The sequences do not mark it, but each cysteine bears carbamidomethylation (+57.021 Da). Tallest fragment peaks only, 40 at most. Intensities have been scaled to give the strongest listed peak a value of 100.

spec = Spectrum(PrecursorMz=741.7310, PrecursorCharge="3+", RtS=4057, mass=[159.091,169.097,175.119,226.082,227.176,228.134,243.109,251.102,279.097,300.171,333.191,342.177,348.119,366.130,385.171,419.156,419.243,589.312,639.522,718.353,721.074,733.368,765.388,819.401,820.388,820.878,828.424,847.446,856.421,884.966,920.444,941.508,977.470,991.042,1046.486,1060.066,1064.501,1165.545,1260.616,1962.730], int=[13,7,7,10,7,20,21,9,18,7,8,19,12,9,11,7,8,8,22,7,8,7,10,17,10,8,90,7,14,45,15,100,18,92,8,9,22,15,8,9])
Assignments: {"175.119": "y1 +R", "419.243": "y3 +LM", "828.424": "y14++", "884.966": "y15++ +I", "941.508": "y16++ +I", "991.042": "y17++ +V", "243.109": "b2 +NQ", "342.177": "b3 +V", "226.082": "b2-NH3", "227.176": "internal-II", "228.134": "internal-QV"}
Potential peptides:
1) NQVIIPLVLSPDRDEDLMR (prob. 90%)
PTMs: none
Molecular formula: C96H163N27O31S
Mass error: -0.8 ppm
Organism: Homo sapiens
Order taken from the database: N1-Q2, P6-D16, L17-M18

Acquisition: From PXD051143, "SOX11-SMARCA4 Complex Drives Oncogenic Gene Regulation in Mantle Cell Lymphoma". The sample was taken from Homo sapiens. The digesting enzyme was trypsin. Acquisition details: instrument Orbitrap Fusion Lumos, fragmentation HCD.